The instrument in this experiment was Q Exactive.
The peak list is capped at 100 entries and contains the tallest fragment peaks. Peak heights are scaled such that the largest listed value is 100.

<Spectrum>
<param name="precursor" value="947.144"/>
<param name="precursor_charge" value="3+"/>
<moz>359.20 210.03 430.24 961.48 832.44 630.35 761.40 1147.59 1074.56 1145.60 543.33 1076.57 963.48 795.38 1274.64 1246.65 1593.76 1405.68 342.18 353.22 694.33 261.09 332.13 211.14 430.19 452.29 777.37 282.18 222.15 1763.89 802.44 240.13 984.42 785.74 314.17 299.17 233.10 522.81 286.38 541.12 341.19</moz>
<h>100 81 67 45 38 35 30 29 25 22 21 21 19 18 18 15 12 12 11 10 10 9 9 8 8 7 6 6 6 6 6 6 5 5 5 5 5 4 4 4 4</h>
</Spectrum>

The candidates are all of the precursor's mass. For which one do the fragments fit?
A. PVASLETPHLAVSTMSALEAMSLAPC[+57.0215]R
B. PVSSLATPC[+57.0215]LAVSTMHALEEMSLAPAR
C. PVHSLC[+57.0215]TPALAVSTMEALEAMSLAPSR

Answer: C (PVHSLC[+57.0215]TPALAVSTMEALEAMSLAPSR). b and y ions matched to peaks: 1 for A, 0 for B and 19 for C.

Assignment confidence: 99%
Matched peaks:
233.10 → int TM
261.09 → int ME
282.18 → int PAL
314.17 → int EAL
332.13 → int MEA
341.19 → y3-H2O
342.18 → y3-NH3
353.22 → int PALA
359.20 → y3
430.24 → y4
452.29 → int PALAV
543.33 → y5
630.35 → y6
694.33 → b6
761.40 → y7
777.37 → b7-H2O
795.38 → b7
832.44 → y8
961.48 → y9
963.48 → b9
1074.56 → y10
1076.57 → b10
1145.60 → y11
1147.59 → b11
1246.65 → b12
1274.64 → y12
1405.68 → y13
1593.76 → y15
1763.89 → y17